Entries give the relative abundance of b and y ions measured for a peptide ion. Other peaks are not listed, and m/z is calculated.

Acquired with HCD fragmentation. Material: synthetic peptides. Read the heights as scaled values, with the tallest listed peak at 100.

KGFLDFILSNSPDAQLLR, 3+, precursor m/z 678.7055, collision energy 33
175.119 , 13 y1+; 288.203 , 8 y2+; 333.192 , 2 b3+; 401.287 , 9 y3+; 406.735 , 38 y7++; 411.231 , 2 b7++; 446.276 , 5 b4+; 450.251 , 4 y8++;
467.773 , 2 b8++; 529.346 , 11 y4+; 561.303 , 9 b5+; 600.383 , 36 y5+; 611.827 , 7 b11++; 708.372 , 34 b6+; 715.410 , 30 y6+; 812.462 , 100 y7+;
821.456 , 58 b7+; 851.462 , 2 y15++; 899.495 , 19 y8+; 934.540 , 22 b8+; 1013.537 , 10 y9+; 1021.572 , 11 b9+; 1100.569 , 15 y10+; 1135.615 , 7 b10+;
1213.654 , 3 y11+; 1222.647 , 5 b11+

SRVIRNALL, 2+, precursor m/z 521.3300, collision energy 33
132.102 , 87 y1+; 244.140 , 43 b2+; 245.186 , 76 y2+; 306.701 , 48 b5++; 363.722 , 100 b6++; 399.241 , 60 b7++; 455.783 , 85 b8++; 699.451 , 52 y6+

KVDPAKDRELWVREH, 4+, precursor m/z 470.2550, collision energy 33
156.077 , 100 y1+; 228.171 , 4 b2+; 270.648 , 2 y4++; 285.119 , 3 y2+; 343.198 , 13 b3+; 363.688 , 3 y5++; 375.537 , 3 y8+++; 420.230 , 2 y6++;
440.250 , 1 b4+; 441.220 , 7 y3+; 480.257 , 4 y11+++; 511.287 , 3 b5+; 512.607 , 99 y12+++; 520.280 , 2 b9++; 540.289 , 11 y4+; 550.950 , 19 y13+++;
562.802 , 9 y8++; 576.822 , 3 b10++; 583.973 , 7 y14+++; 620.315 , 14 y9++; 684.363 , 30 y10++; 719.881 , 42 y11++; 726.368 , 8 y5+; 768.408 , 34 y12++;
825.921 , 4 y13++

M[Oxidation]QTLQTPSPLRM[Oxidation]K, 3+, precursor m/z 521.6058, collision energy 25
147.113 , 8 y1+; 276.101 , 25 b2+; 330.697 , 11 y5++; 374.213 , 6 y6++; 377.149 , 8 b3+; 422.739 , 45 y7++; 450.249 , 2 y3+; 473.263 , 29 y8++;
490.233 , 7 b4+; 537.292 , 19 y9++; 593.834 , 35 y10++; 618.292 , 10 b5+; 644.358 , 100 y11++; 660.386 , 24 y5+; 708.387 , 11 y12++; 719.339 , 10 b6+;
747.418 , 6 y6+; 844.471 , 31 y7+; 945.519 , 4 y8+

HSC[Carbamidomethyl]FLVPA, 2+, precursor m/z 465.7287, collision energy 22
187.108 , 100 y2+; 225.098 , 1 b2+; 286.176 , 2 y3+; 323.144 , 3 b5++; 372.679 , 1 b6++; 532.197 , 4 b4+; 645.281 , 16 b5+; 744.350 , 74 b6+

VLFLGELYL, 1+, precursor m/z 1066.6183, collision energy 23
360.228 , 14 b3+; 473.312 , 9 b4+; 659.376 , 60 b6+; 707.397 , 11 y6+; 772.460 , 90 b7+; 854.466 , 16 y7+; 935.524 , 100 b8+

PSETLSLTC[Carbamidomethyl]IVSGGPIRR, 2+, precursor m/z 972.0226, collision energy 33
175.119 , 100 y1+; 185.092 , 16 b2+; 314.135 , 21 b3+; 415.182 , 28 b4+; 528.266 , 12 b5+; 608.335 , 6 y11++; 615.298 , 13 b6+; 655.400 , 7 y6+;
708.393 , 14 y13++; 728.383 , 9 b7+; 742.432 , 7 y7+; 764.935 , 12 y14++; 815.459 , 42 y15++; 841.500 , 7 y8+; 879.980 , 8 y16++; 923.496 , 12 y17++;
1114.615 , 10 y10+; 1215.663 , 22 y11+; 1415.779 , 10 y13+; 1768.926 , 14 b17+

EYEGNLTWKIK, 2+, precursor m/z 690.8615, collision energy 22
147.113 , 55 y1+; 260.197 , 38 y2+; 293.113 , 51 b2+; 388.292 , 23 y3+; 422.156 , 26 b3+; 480.287 , 23 y8++; 544.809 , 93 y9++; 574.371 , 28 y4+;
593.220 , 10 b5+; 617.809 , 8 b10++; 626.340 , 78 y10++; 675.419 , 56 y5+; 706.304 , 19 b6+; 788.503 , 26 y6+; 807.352 , 10 b7+; 902.546 , 21 y7+;
959.567 , 98 y8+; 993.431 , 12 b8+; 1088.610 , 100 y9+; 1121.526 , 13 b9+; 1234.610 , 38 b10+

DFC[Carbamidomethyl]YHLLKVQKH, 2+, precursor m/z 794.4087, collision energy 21
156.077 , 58 y1+; 284.172 , 10 y2+; 412.230 , 6 y3+; 423.133 , 5 b3+; 511.299 , 8 y4+; 583.346 , 4 y9++; 639.394 , 11 y5+; 652.826 , 3 b10++;
663.361 , 12 y10++; 716.874 , 100 b11++; 723.255 , 7 b5+; 736.895 , 30 y11++; 752.478 , 9 y6+; 836.340 , 9 b6+; 865.562 , 5 y7+; 949.424 , 9 b7+;
1002.621 , 7 y8+; 1077.519 , 6 b8+; 1176.587 , 8 b9+; 1304.646 , 8 b10+; 1432.741 , 18 b11+

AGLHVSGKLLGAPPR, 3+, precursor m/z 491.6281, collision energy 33
129.066 , 1 b2+; 175.119 , 5 y1+; 185.116 , 2 y3++; 220.634 , 1 y4++; 242.150 , 2 b3+; 272.172 , 2 y2+; 305.687 , 2 y6++; 369.224 , 25 y3+;
375.716 , 6 b8++; 379.209 , 15 b4+; 426.277 , 1 y8++; 432.259 , 14 b9++; 440.262 , 11 y4+; 454.787 , 1 y9++; 478.277 , 14 b5+; 488.801 , 5 b10++;
497.283 , 100 y5+; 517.311 , 1 b11++; 547.838 , 6 y11++; 552.830 , 1 b12++; 565.309 , 5 b6+; 610.367 , 44 y6+; 616.367 , 5 y12++; 622.331 , 7 b7+;
672.909 , 1 y13++; 701.420 , 1 y14++; 723.451 , 11 y7+; 750.426 , 13 b8+; 863.510 , 6 b9+; 908.568 , 1 y9+; 976.594 , 1 b10+; 995.600 , 3 y10+;
1094.668 , 1 y11+

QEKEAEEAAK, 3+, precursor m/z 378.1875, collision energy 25
147.113 , 55 y1+; 218.150 , 42 y2+; 289.187 , 51 y3+; 418.230 , 100 y4+; 438.227 , 8 y8++; 502.748 , 9 y9++; 547.272 , 44 y5+; 618.309 , 12 y6+;
747.352 , 8 y7+